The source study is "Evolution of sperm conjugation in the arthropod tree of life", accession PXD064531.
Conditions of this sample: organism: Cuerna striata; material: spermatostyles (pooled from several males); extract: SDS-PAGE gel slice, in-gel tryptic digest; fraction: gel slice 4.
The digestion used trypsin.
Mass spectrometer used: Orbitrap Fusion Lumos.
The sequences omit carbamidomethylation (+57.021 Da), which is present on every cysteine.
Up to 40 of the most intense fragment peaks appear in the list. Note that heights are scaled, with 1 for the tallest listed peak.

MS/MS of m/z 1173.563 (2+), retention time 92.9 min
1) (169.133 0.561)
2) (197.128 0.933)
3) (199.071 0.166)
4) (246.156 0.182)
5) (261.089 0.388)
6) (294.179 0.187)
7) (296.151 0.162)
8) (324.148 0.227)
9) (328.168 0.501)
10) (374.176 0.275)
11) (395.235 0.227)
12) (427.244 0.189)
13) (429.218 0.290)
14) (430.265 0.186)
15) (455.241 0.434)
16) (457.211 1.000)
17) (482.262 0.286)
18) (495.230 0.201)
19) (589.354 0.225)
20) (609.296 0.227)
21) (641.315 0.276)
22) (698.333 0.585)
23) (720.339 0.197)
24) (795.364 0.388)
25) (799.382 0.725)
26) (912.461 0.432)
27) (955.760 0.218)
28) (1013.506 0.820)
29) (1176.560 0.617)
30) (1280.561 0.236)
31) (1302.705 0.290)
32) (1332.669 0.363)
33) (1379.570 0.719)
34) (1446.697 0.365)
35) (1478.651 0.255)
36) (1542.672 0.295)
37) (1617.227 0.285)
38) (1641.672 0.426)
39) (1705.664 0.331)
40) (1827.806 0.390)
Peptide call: PVMELSENNGVYTLTSESTFK
Assignment confidence: 99%
Calculated monoisotopic mass: 2345.1097 Da
Matched intensity: 57%
Cleavages seen: 13 of 20
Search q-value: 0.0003
Measured neutral mass: 2345.111 Da
Order not fixed by the main ion series: P1-V2, L5-N8, G10-V11, S16-E17, F20-K21
Interpreted peaks: 169.13 a2, 197.13 b2, 261.09 ME internal, 294.18 y2, 328.17 b3, 374.18 MEL internal, 395.24 y3, 429.22 a4, 457.21 b4, 482.26 y4, 698.33 y6, 799.38 y7, 912.46 y8, 1013.51 y9, 1176.56 y10, 1332.67 y12, 1446.70 y13